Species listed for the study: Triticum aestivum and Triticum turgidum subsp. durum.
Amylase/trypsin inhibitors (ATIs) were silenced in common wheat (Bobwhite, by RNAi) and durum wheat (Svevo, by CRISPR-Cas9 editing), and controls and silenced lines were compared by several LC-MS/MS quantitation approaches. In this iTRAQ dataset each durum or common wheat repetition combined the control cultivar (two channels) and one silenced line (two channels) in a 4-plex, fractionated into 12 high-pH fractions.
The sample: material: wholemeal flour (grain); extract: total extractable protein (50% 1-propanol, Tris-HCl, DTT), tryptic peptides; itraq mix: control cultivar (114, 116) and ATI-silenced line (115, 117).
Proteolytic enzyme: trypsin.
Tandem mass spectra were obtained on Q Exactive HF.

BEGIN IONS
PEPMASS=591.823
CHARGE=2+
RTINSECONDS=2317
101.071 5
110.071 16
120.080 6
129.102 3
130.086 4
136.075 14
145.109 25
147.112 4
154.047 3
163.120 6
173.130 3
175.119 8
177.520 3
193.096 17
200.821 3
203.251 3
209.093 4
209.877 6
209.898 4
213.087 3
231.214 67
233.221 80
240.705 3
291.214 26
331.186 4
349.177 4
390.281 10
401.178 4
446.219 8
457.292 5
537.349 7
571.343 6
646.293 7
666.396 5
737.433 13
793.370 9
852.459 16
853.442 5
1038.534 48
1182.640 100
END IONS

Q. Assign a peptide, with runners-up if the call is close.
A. (+144.10)-WDAEFVK(+144.10) [0.99]

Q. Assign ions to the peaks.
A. y(1) (291.214) | y(2) (390.281) | y(3) (537.349) | y(4) (666.396) | y(5) (737.433) | y(6) (852.459) | b(1) (331.186) | b(2) (446.219) | b(4) (646.293) | b(5) (793.370) | p (1182.640) | immonium F (120.080) | whole tag (145.109)

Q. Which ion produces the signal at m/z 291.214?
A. The ion at m/z 291.214 is y(1), corresponding to the last residue (K), charge 1+.

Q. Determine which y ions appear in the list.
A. y1, y2, y3, y4, y5 and y6.